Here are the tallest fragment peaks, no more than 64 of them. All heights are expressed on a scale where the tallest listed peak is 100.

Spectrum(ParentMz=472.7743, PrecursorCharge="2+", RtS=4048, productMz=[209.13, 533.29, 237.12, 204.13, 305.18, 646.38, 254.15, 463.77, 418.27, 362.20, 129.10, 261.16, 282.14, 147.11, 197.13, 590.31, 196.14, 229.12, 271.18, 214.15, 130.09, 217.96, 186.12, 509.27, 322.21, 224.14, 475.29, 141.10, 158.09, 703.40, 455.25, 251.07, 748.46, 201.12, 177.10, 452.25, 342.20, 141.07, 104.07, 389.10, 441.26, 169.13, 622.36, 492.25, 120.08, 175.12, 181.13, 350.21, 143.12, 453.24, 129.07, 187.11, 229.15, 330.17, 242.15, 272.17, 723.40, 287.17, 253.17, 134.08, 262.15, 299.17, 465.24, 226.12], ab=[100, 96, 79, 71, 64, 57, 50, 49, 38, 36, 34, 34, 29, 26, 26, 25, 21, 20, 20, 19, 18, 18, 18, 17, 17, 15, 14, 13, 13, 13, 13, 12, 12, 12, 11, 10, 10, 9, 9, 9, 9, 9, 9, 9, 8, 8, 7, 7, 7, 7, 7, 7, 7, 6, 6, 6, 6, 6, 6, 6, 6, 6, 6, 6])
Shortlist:
  QLID(cam)ITGK (toss-up)
  (cam)-QLIDITGK (long shot)
Positional isomers that this scan does not fully resolve.
Measured neutral mass: 943.534 Da
Peak annotations for the leading candidate: 129.10 [y1-H2O]; 130.09 [y1-NH3]; 147.11 [y1]; 186.12 [y2-H2O]; 187.11 [y2-NH3]; 201.12 [y4-NH3^2+]; 204.13 [y2]; 214.15 [a2]; 224.14 [b2-H2O]; 242.15 [b2]; 287.17 [y3-H2O]; 305.18 [y3]; 418.27 [y4]; 463.77 [prec-H2O^2+]; 509.27 [b4-H2O]; 590.31 [y5]; 622.36 [b5-H2O]; 703.40 [y6]; 723.40 [b6-H2O]

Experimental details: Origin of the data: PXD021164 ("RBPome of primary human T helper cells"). The sample was taken from Homo sapiens. The sample: material: CD4+ T helper cells (TH0 culture); treatment: UV crosslinking; extract: oligo-dT RNA interactome capture eluate, RNase treated. Digested with trypsin. Which instrument and fragmentation? Q Exactive HF and HCD.